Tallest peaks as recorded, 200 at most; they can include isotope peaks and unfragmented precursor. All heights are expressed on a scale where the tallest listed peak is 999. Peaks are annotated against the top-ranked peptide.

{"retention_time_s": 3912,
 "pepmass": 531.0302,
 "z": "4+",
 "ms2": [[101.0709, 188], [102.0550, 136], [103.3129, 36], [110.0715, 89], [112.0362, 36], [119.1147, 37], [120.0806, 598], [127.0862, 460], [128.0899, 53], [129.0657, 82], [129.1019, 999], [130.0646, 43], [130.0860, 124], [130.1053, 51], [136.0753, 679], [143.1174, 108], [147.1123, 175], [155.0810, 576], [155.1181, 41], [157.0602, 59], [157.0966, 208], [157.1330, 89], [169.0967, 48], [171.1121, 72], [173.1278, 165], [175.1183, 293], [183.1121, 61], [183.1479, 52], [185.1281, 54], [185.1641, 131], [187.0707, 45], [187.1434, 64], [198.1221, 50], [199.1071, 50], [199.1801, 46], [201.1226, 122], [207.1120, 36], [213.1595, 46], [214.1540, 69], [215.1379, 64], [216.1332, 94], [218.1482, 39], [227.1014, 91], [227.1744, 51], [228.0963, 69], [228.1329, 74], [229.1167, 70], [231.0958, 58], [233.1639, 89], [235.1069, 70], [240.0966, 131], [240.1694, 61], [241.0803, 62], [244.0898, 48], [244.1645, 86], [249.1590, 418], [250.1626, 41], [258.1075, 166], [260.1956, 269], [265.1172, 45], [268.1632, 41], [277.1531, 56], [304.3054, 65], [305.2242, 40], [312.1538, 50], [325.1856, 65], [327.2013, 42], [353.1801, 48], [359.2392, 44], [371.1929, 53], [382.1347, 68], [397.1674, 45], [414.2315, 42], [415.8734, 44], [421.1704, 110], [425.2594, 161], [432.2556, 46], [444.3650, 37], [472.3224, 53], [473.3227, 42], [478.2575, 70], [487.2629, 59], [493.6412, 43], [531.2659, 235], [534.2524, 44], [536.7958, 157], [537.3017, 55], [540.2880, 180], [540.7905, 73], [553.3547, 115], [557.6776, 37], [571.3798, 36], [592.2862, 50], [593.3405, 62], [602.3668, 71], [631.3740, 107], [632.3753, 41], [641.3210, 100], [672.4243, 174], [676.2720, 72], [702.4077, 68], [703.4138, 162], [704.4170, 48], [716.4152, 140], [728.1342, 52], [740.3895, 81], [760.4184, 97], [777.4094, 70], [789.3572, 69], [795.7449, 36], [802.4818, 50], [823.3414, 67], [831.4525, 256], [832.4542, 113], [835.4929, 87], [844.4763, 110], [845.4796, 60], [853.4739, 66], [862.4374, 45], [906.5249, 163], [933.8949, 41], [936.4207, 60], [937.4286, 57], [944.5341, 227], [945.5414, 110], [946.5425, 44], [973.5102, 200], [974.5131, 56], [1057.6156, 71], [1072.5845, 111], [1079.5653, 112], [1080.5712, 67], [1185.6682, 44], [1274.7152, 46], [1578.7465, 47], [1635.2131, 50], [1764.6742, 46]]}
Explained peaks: imm. Q (101.0709) | imm. E (102.0550) | imm. H (110.0715) | imm. F (120.0806) | imm. Y (136.0753) | a2 (173.1278) | y1 (175.1183) | b2-18 (183.1121) | b2 (201.1226) | y6-17^2 (414.2315) | int(EQY) (421.1704) | y3 (425.2594) | y7-18^2 (478.2575) | y7^2 (487.2629) | y8^2 (536.7958) | y8^2 13C (537.3017) | y4 (553.3547) | y9^2 (593.3405) | y5 (716.4152) | b7 (789.3572) | y6 (844.4763) | y6 13C (845.4796) | b8 (936.4207) | b8 13C (937.4286) | y7 (973.5102) | y7 13C (974.5131) | y8 (1072.5845) | y9 (1185.6682)
Candidate: ISKESEDFIVEQYKHLR
Conf.: almost certain, 99%
Calculated monoisotopic mass: 2120.0902 Da | Precursor mass error: +0.7 ppm | Matched intensity: 28% | Bond coverage: 10 of 16 | Species: Homo sapiens | Order taken from the database: I1-S2, K3-D7, H15-L16

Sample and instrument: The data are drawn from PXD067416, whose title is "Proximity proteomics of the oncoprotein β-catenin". The sample originates from Homo sapiens. Digestion was done with trypsin. Instrument and fragmentation method: LTQ Orbitrap Velos, HCD.